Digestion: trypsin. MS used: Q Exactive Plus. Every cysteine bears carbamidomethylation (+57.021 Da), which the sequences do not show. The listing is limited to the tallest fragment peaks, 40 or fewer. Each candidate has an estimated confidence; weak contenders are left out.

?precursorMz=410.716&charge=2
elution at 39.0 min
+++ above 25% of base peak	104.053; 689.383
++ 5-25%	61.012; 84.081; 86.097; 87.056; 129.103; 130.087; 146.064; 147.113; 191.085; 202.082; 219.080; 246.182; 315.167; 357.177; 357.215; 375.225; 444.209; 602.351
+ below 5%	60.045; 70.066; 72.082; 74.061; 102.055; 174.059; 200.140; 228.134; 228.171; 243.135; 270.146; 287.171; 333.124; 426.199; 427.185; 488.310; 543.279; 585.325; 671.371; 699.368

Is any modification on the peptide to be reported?
No, nothing to report.

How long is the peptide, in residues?
7 residues long.

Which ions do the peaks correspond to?
- Imm-S, 60.045
- Imm-V, 72.082
- Imm-K-NH3, 84.081
- Imm-L/I, 86.097
- Imm-N, 87.056
- Imm-E, 102.055
- Imm-M, 104.053
- y1-H2O, 129.103
- y1-NH3, 130.087
- y1, 147.113
- a2, 191.085
- int NI-CO, 200.140
- int SN, 202.082
- b2, 219.080
- int NI, 228.134
- y2-H2O, 228.171
- int IE, 243.135
- y2, 246.182
- int SNI, 315.167
- b3, 333.124
- int NIE, 357.177
- y3-H2O, 357.215
- y3, 375.225
- int SNIE, 444.209
- y4, 488.310
- y5-NH3, 585.325
- y5, 602.351
- y6-H2O, 671.371
- y6, 689.383

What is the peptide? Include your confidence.
1. MSNIEVK (high)